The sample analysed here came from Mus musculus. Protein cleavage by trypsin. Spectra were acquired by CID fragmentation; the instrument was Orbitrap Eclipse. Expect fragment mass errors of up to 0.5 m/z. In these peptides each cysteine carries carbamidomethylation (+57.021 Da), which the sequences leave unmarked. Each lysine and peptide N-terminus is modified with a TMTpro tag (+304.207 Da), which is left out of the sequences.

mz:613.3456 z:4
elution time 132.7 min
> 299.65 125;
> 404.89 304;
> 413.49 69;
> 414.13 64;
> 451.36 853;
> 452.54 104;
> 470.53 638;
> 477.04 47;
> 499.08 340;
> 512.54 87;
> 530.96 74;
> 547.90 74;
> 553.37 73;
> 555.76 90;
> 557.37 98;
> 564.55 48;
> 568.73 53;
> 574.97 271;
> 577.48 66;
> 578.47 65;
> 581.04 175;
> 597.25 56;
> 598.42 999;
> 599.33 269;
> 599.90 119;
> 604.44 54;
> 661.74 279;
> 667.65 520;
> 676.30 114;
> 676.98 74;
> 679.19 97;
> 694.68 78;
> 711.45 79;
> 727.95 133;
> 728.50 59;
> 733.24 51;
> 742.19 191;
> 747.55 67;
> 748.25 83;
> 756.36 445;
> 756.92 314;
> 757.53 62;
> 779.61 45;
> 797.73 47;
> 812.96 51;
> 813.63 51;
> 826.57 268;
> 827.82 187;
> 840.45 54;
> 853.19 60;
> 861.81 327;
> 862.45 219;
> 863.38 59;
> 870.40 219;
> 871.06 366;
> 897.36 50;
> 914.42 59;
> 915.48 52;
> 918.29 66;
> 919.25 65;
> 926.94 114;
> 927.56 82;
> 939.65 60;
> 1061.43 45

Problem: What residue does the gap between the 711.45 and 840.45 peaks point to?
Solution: The interval measures 129.00 and matches glutamate (E), residue mass 129.04.

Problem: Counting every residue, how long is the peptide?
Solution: It has 17 residues.

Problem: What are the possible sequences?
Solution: MAATFIGNSTAIQELFK (firm)

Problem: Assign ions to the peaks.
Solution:
mz,ion
299.65,y(2)++
451.36,y(1)
452.54,y(1) M+1
470.53,b(6)++
555.76,b(8)++
598.42,y(2)
676.30,b(11)-H2O++
679.19,b(4)
711.45,y(3)
727.95,y(10)++
742.19,b(12)++
756.36,y(11)++
812.96,y(12)++
826.57,b(5)
840.45,y(4)
861.81,b(14)-H2O++
870.40,b(14)++
926.94,b(15)++
939.65,b(6)

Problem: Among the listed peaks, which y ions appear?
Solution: y1, y2, y3, y4, y10, y11 and y12.